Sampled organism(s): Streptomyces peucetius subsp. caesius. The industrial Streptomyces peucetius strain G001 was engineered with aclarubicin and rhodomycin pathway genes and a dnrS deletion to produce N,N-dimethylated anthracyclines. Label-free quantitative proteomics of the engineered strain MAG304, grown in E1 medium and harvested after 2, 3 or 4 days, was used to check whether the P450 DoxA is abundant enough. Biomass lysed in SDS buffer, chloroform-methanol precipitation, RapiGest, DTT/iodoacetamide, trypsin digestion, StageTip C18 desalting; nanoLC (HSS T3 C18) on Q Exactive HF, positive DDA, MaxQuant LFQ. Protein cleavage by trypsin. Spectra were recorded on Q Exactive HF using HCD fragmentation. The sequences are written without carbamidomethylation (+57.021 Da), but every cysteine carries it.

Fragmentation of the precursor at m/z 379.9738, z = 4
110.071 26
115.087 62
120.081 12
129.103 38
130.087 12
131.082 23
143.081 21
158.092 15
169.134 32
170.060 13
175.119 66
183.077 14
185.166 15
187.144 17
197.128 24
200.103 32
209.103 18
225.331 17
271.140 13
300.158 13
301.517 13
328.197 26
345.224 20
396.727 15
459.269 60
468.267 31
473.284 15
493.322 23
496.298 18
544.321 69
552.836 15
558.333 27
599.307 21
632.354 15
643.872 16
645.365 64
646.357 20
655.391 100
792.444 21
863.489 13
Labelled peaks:
ion	m/z
y1	175.119
y4	459.269
y5	558.333
y6	655.391
y6^2	328.197
y7	792.444
y7^2	396.727
y8	863.489
y9^2	496.298
y10^2	552.836
b2	143.081
y1-NH3	158.092
y10-NH3^2	544.321
y12-NH3^2	643.872
a2	115.087
int(PV-CO)	169.134
int(PV)	197.128
int(AQ)	200.103
int(AH)	209.103
int(AAQ)	271.140
H immonium	110.071
Peptide call: AAAQALKAHPVVNAR [98%]
PTMs: none
Chemical formula: C66H113N23O18
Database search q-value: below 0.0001
Protein's organism: Streptomyces peucetius
Stretches of unproven order: A3-A5, V12-A14